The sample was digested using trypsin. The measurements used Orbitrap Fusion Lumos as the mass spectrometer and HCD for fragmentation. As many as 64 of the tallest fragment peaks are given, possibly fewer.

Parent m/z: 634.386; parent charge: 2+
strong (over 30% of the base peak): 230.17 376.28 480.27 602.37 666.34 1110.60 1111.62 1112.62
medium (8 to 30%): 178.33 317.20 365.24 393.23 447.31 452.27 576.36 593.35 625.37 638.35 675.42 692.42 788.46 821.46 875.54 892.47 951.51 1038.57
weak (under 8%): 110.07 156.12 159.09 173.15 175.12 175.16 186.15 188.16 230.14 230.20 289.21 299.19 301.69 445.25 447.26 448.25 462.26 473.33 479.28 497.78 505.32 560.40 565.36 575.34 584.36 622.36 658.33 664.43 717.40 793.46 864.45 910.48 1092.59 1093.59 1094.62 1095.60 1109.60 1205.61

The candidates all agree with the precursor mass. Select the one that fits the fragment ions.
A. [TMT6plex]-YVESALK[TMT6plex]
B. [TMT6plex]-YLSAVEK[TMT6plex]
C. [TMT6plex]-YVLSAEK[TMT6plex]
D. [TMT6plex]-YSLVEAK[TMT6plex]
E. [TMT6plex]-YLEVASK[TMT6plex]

Pick D, [TMT6plex]-YSLVEAK[TMT6plex]. Count the b and y ions that match: 4 for A, 6 for B, 6 for C, 10 for D and 3 for E.

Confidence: 99%
What each peak is: tag ion 230.17; b2 480.27; y1 376.28; y6 875.54; y2 447.31; b5 821.46; y3 576.36; b3 593.35; a2 452.27; b1 393.23; b4 692.42; y4 675.42; a1 365.24; b2-H2O 462.26; a3 565.36; a4 664.43; b3-H2O 575.34